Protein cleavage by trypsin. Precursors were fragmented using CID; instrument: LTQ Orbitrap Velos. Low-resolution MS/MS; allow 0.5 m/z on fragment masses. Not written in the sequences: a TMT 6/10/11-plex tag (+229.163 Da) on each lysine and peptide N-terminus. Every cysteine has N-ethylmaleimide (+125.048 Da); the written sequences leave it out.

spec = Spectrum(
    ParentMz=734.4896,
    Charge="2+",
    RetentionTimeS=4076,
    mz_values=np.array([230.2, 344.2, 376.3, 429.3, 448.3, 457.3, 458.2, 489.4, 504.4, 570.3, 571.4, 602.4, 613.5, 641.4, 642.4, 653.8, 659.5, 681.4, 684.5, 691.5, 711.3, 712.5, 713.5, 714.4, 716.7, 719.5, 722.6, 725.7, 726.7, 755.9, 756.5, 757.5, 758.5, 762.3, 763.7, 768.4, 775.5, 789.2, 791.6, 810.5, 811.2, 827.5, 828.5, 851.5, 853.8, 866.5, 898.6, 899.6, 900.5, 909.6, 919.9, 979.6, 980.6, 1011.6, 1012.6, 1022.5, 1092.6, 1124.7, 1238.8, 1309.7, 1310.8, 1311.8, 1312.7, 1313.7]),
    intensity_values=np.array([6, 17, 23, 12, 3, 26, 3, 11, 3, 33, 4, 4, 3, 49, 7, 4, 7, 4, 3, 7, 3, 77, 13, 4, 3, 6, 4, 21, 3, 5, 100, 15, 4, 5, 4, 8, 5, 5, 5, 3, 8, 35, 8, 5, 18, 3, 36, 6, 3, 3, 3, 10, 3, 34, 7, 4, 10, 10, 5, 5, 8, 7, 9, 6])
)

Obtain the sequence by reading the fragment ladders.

Given a precursor m/z of 734.4896 and a charge of 2+, the neutral mass equals 1466.965 Da.

In the y series, reading runs from the C-terminus and begins at water plus a proton (19.018):
y1 376.3: +357.3 = K(+229.16)
y2 489.4: +113.1 = L/I
y3 602.4: +113.0 = L/I
y4 659.5: +57.1 = G
y5 756.5: +97.0 = P
y6 827.5: +71.0 = A
y7 898.6: +71.1 = A
y8 1011.6: +113.0 = L/I
y9 1124.7: +113.1 = L/I
Interval from the last y ion to the full peptide (MH+): 343.3 = N with the terminal +229.16

b series, reading in from the N-terminus, initial value a proton (1.007):
b1 344.2: +343.2 = N with the terminal +229.16
b2 457.3: +113.1 = L/I
b3 570.3: +113.0 = L/I
b4 641.4: +71.1 = A
b5 712.5: +71.1 = A
b7 866.5: +154.0 = a gap that may be G + P (this step gives no order)
b8 979.6: +113.1 = L/I
b9 1092.6: +113.0 = L/I
Last b ion to whole peptide (MH+, less water): 357.4 = K(+229.16)

Matched to NILAAPGILK, 1466.959 Da calc. The steps do not tell L from I, so the letters chosen there are not shown by the ladders.

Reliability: confident, 99%
Peaks accounted for:
mz,ion
344.2,b(1)
376.3,y(1)
429.3,a(2)
457.3,b(2)
458.2,b(2) 13C
489.4,y(2)
570.3,b(3)
571.4,b(3) 13C
602.4,y(3)
613.5,a(4)
641.4,b(4)
659.5,y(4)
684.5,a(5)
712.5,b(5)
713.5,b(5) 13C
725.7,parent-H2O^2
756.5,y(5)
757.5,y(5) 13C
810.5,y(6)-NH3
827.5,y(6)
828.5,y(6) 13C
866.5,b(7)
898.6,y(7)
899.6,y(7) 13C
979.6,b(8)
980.6,b(8) 13C
1011.6,y(8)
1012.6,y(8) 13C
1092.6,b(9)
1124.7,y(9)